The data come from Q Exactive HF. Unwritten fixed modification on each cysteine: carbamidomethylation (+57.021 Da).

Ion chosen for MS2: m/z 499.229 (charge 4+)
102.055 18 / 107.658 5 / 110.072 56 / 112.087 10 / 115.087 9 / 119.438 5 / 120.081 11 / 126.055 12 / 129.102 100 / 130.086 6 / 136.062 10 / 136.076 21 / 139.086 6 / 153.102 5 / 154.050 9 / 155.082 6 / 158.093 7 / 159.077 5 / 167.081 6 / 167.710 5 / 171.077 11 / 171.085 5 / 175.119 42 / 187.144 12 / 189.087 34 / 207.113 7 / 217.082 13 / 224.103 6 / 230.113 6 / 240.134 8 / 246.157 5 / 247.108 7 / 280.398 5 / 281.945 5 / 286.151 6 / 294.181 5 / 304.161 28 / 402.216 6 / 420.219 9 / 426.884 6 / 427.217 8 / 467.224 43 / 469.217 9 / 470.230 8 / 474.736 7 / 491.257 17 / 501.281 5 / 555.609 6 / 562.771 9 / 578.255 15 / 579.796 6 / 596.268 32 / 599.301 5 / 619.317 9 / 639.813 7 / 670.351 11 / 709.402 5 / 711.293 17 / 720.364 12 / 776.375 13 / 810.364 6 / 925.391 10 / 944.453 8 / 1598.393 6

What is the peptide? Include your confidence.
SEKFGS[Phospho]PKKDVDEYER
Chance of being right: 99%

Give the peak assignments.
102.055 = E immonium | 112.087 = R-17 immonium | 120.081 = F immonium | 136.076 = Y immonium | 158.093 = y1-17 | 175.119 = y1 | 189.087 = a2 | 217.082 = b2 | 286.151 = y2-18 | 304.161 = y2 | 426.884 = y10^3 | 427.217 = y10^3 13C | 467.224 = y3 | 474.736 = prec-98^4 | 578.255 = y4-18 | 596.268 = y4 | 711.293 = y5 | 776.375 = y13-98^2 | 810.364 = y6 | 925.391 = y7

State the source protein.
Msx2-interacting protein (SPEN, Q96T58), residues 1189 to 1204.